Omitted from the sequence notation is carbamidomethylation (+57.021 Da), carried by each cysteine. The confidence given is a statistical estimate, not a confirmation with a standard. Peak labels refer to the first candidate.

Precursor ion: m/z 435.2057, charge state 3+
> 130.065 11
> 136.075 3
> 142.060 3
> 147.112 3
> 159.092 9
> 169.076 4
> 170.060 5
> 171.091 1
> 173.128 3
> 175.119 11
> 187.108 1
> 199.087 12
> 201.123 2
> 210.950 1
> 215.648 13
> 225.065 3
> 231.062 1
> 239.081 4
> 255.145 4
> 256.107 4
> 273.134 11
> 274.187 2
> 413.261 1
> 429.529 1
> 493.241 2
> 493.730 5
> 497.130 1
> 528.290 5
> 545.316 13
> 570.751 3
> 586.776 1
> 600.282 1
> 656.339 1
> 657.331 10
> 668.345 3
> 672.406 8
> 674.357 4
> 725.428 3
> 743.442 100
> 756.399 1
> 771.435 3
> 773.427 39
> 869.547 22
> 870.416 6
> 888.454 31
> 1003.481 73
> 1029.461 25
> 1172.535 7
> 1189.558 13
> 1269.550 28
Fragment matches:
- y1, 175.12
- y2, 274.19
- y3++, 215.65
- y4, 545.32
- y5, 674.36
- y6, 773.43
- y7, 888.45
- y8, 1003.48
- y9, 1189.56
- y3-NH3, 413.26
- y4-NH3, 528.29
- y5-NH3, 657.33
- y6-NH3, 756.40
- y8-H2O++, 493.24
- y8-NH3++, 493.73
- y9-NH3, 1172.54
- y9-NH3++, 586.78
- a2, 273.13
- prec-NH3+++, 429.53
- DD internal, 231.06
- Imm-W, 159.09
Proposed peptide: NWDDVEDRVR 0.99
PTMs: none | Formula: C54H82N18O20 | Explained intensity: 48% | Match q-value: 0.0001 | Protein's organism: Trichoplusia ni | Precursor neutral mass: 1302.595 Da

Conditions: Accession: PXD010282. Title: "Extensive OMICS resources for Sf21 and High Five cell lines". The study's record names Spodoptera frugiperda and Trichoplusia ni. Recorded for this sample: strain: High Five; material: cells; extract: tryptic peptides, high pH reversed-phase prefractionated; method: MaxQuant Andromeda peak list, HCD FTMS. Enzyme: trypsin. The software merged each recognised isotope cluster into one peak at charge 1.